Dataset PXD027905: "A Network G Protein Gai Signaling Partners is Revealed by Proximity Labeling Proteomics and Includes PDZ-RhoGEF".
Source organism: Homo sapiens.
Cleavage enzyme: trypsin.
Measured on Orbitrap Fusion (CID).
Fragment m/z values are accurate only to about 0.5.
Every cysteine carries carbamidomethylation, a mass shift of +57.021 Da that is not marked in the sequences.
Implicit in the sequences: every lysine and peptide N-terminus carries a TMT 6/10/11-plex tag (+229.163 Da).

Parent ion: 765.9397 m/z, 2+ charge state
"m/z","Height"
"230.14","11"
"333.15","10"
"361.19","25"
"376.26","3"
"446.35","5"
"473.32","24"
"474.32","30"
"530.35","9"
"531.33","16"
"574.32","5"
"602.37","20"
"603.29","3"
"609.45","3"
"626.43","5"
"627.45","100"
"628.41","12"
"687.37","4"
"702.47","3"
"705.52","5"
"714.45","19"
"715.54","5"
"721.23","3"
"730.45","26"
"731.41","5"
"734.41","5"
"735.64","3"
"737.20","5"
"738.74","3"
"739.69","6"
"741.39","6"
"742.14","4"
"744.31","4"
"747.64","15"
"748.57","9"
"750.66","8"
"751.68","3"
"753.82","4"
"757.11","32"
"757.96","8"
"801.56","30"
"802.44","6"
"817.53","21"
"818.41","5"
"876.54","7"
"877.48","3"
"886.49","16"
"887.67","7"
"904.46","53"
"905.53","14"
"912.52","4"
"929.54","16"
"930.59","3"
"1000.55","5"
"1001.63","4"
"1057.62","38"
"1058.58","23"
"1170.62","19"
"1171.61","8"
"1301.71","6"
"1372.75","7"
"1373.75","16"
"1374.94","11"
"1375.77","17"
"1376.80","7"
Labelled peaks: y1 at 376.26, y2 at 473.32, y3 at 530.35, y4 at 627.45, y5 at 714.45, y6 at 801.56, y7 at 929.54, y8 at 1000.55, y9 at 1057.62, y10 at 1170.62, b1 at 361.19, b2 at 474.32, b3 at 531.33, b4 at 602.37, b5 at 730.45, b6 at 817.53, b7 at 904.46, b9 at 1058.58, y4-H2O at 609.45, y7-NH3 at 912.52, b7-H2O at 886.49, a1 at 333.15, a2 at 446.35, a4 at 574.32, a5 at 702.47, a7 at 876.54, parent-H2O++ at 757.11, b4 13C at 603.29, y4 13C at 628.41, y5 13C at 715.54, b5 13C at 731.41, y6 13C at 802.44, b6 13C at 818.41, b7-H2O 13C at 887.67, b7 13C at 905.53, y7 13C at 930.59, y10 13C at 1171.61
Ranking:
1. MIGAQSSPGPK, 99%
Mods: only the fixed ones | Elemental formula: C61[13C]8H117N15[15N]2O19S | Matched intensity: 77% | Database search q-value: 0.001 | Source protein: Triple functional domain protein (TRIO, O75962) | Location: 1757-1767 | Organism: Homo sapiens | Neutral mass: 1529.865 Da | Residues the ladder does not order: none